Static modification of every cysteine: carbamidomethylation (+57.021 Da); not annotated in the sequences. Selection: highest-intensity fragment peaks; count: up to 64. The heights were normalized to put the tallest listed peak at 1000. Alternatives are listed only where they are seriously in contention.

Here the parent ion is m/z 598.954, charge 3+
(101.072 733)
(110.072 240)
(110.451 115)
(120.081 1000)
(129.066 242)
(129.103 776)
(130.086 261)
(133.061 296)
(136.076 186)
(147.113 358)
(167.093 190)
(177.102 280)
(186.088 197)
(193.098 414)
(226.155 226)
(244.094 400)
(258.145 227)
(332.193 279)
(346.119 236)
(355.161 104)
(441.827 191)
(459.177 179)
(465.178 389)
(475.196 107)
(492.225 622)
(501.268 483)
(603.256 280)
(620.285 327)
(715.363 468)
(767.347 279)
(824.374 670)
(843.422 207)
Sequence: KPSSTVDQQGFQCGQK
Estimated confidence: confident
Other contenders: none found
PTMs: only the fixed ones | Bonds covered: 10 of 15 | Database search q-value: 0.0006 | Organism: Rattus norvegicus | Neutral mass: 1793.840 Da | Order taken from the database: K1-P2, S3-T5, V6-D7, G14-Q15
What each peak is:
- imm. Q, 101.072
- imm. F, 120.081
- y1-H2O, 129.103
- y1-NH3, 130.086
- y1, 147.113
- int. QG, 186.088
- b2, 226.155
- int. DQ, 244.094
- y2-NH3, 258.145
- y3, 332.193
- int. QCG, 346.119
- y4-NH3, 475.196
- y4, 492.225
- b5, 501.268
- y5-NH3, 603.256
- y5, 620.285
- b7, 715.363
- y6, 767.347
- y7, 824.374
- b8, 843.422

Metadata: Sample from Rattus norvegicus. The study defines the protein composition of scent marks deposited by female rats and compares it with voided urine and clitoral gland extracts to identify the tissue origin of scent proteins. Samples come from Brown Norway and Wistar Han laboratory females and from wild-caught females, and were analysed by label-free quantitative proteomics. The sample: method: nanoLC-MS/MS, data-dependent acquisition, label-free. Proteolysis was carried out with trypsin.